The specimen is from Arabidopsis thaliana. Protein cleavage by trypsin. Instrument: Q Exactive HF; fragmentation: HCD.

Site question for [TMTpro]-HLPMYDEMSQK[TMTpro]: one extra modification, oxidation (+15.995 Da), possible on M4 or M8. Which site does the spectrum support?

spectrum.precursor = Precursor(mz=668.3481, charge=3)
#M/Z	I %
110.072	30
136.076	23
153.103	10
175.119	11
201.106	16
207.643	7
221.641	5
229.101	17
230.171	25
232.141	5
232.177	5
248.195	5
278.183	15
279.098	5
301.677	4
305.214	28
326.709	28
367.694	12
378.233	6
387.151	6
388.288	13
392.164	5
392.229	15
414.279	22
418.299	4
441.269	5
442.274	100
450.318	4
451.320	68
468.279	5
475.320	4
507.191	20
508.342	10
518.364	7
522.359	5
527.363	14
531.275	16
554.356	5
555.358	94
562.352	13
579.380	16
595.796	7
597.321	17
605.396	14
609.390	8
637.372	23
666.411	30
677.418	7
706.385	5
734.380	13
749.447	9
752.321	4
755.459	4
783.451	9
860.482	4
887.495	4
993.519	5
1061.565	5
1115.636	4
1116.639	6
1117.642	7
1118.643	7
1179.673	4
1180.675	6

The position is M8, as in [TMTpro]-HLPMYDEM[Oxidation]SQK[TMTpro]. b4(2+) at 392.229, b6(2+) at 531.275 and b4 at 783.451 can be matched with the modification on M8, but not with it on M4.

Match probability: 0.99
Assigned peaks: y1 451.320, y2 579.380, y3 666.411, b1 442.274, b1(2+) 221.641, b2 555.358, b2(2+) 278.183, b3(2+) 326.709, b4 783.451, b4(2+) 392.229, b6(2+) 531.275, b7(2+) 595.796, y2-NH3 562.352, y4-CH4SO 749.447, y6-CH4SO 993.519, a1 414.279, a2 527.363, a4 755.459, int PM-CO 201.106, int PM 229.101, int YD 279.098, int PMY 392.164, int PMYD 507.191, H immonium 110.072, Y immonium 136.076, cleaved tag 305.214